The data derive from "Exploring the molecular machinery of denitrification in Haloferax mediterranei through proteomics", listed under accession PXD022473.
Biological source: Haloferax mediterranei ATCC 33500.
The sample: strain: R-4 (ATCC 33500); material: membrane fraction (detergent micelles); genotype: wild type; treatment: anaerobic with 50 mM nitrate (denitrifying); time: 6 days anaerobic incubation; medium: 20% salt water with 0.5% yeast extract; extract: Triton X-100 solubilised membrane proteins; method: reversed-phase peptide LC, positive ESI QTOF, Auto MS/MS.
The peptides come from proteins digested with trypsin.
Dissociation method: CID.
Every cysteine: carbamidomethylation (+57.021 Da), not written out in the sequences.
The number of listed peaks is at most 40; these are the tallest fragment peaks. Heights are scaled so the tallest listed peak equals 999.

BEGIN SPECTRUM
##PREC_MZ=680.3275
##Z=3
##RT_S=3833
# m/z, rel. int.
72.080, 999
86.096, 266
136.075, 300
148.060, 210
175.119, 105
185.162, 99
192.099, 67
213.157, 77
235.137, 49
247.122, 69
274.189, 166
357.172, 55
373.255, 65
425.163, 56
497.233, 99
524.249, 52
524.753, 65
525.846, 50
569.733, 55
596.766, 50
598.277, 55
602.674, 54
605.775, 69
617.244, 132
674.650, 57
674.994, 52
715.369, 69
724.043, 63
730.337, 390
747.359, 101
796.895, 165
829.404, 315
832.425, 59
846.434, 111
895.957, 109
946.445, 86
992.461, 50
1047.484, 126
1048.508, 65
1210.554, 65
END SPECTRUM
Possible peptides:
#1 REDDTLVYTDDDLDVVR	very high, 99%
Chemical formula: C85H135N23O35; Error: +5.7 ppm; Bonds covered: 8 of 16; From protein: Glutamate--tRNA ligase (gltX, I3R853); Protein's organism: Haloferax mediterranei; Residues whose order the peaks leave open: R1-T5, D10-D14
Ions assigned: 72.080 (immonium V), 86.096 (immonium L/I), 136.075 (immonium Y), 175.119 (y1), 213.157 (int(LV)), 274.189 (y2), 373.255 (y3), 524.249 (y9(2+)), 524.753 (y9(2+) M+1), 596.766 (y10-H2O(2+)), 605.775 (y10(2+)), 617.244 (b5), 674.650 (precursor-NH3(3+)), 730.337 (b6), 829.404 (b7), 946.445 (y8), 992.461 (b8), 1047.484 (y9), 1210.554 (y10)